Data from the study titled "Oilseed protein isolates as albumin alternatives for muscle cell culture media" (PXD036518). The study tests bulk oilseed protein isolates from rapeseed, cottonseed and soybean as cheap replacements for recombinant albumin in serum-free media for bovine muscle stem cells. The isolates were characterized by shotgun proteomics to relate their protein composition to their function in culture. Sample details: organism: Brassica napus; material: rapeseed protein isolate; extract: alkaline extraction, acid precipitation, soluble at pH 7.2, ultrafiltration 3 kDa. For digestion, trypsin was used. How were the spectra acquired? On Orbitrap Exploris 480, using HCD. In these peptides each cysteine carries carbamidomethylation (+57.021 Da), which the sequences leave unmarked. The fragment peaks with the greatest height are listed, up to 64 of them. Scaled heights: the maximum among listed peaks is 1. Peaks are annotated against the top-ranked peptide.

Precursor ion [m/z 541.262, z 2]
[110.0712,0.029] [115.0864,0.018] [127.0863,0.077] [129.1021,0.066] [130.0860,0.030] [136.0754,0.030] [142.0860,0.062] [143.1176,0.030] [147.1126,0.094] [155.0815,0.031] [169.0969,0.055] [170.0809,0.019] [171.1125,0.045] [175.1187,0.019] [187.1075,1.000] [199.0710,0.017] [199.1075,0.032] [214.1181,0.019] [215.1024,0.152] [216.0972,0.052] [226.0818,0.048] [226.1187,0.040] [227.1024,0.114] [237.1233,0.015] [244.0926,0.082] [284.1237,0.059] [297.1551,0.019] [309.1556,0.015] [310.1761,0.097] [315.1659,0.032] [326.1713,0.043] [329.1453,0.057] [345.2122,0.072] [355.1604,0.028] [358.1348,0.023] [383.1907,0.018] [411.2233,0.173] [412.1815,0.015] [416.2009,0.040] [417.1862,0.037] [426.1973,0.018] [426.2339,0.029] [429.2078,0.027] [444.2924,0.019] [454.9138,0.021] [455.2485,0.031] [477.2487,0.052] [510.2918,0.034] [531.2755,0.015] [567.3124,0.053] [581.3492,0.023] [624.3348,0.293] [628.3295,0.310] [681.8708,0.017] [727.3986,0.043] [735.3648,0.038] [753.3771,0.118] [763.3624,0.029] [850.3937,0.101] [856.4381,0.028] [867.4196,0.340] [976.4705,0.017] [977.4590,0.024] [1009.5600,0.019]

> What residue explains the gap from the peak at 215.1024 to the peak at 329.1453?
Peak-to-peak difference 114.0429; matches asparagine (N), residue mass 114.0429.

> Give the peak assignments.
y1 147.1126; y2 310.1761; y3 411.2233; y4 510.2918; y5 567.3124; y6 624.3348; y7 753.3771; y8 867.4196; b2 215.1024; b3 329.1453; y1-H2O 129.1021; y1-NH3 130.0860; y7-H2O 735.3648; y8-NH3 850.3937; a2 187.1075; int(VN) 214.1181; int(NE-CO) 216.0972; int(NE-H2O) 226.0818; int(NE) 244.0926; int(GGVT) 315.1659; int(NEGG) 358.1348; imm(Y) 136.0754

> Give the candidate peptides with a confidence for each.
DVNEGGVTYK
Posterior probability: 99%
Likely interfering peptide: AGPEVPGEPTK (2+), giving b3 226.1187; y3 345.2122; b4 355.1604; y5 531.2755; y6 628.3295; y7 727.3986; y8 856.4381